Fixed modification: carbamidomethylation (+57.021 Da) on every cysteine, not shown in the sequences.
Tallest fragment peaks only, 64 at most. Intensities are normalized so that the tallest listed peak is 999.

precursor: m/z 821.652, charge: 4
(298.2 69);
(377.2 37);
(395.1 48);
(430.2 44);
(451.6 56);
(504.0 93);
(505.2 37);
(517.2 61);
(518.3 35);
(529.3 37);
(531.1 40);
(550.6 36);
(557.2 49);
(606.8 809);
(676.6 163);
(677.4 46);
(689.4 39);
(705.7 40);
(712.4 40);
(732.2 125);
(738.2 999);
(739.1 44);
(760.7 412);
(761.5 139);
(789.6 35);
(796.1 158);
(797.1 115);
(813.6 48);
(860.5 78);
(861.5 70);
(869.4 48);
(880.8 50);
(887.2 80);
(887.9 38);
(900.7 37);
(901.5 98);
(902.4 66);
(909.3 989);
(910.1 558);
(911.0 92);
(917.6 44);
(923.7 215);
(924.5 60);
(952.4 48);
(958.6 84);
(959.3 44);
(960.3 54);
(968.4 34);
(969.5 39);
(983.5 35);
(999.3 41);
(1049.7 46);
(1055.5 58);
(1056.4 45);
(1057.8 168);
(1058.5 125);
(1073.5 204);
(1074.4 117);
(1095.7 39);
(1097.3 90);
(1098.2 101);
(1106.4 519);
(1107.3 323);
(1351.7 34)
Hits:
1. GDQESPDACLPPTVPEAPAPPQKPLNSQSQK: highly likely, 90%
Modified residues: only the fixed ones
Explained intensity: 38%
Cleavages seen: 12 of 30
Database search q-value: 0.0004
From protein: Mediator of DNA damage checkpoint protein 1 (MDC1, Q14676)
Protein positions: 1029-1059
Taxon: Homo sapiens
Measured neutral mass: 3282.579 Da
Order not shown by the fragments: G1-E4, P6-C9, P12-T13, P18-A19, P20-K23, P24-K31
Explained peaks:
- b4+, 430.2
- b5+, 517.2
- y12++, 676.6
- y14++, 760.7
- y15++, 796.1
- y16++, 860.5
- y8+, 901.5
- y8+ isotope, 902.4
- y17++, 909.3
- y18++, 958.6
- b9+, 960.3
- y20++, 1057.8
- b10+, 1073.5
- b10+ isotope, 1074.4
- y21-H2O++, 1097.3
- y21++, 1106.4

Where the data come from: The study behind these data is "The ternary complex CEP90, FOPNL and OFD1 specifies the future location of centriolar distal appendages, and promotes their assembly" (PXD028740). The sample analysed here came from Homo sapiens. Recorded for this sample: strain: HEK293 Flp-In T-REx; material: centrosome-nucleus complexes; extract: streptavidin pull-down (BioID). The protease here was trypsin. Instrument: Orbitrap Fusion (fragmentation by CID). Fragment m/z values are accurate only to about 0.5.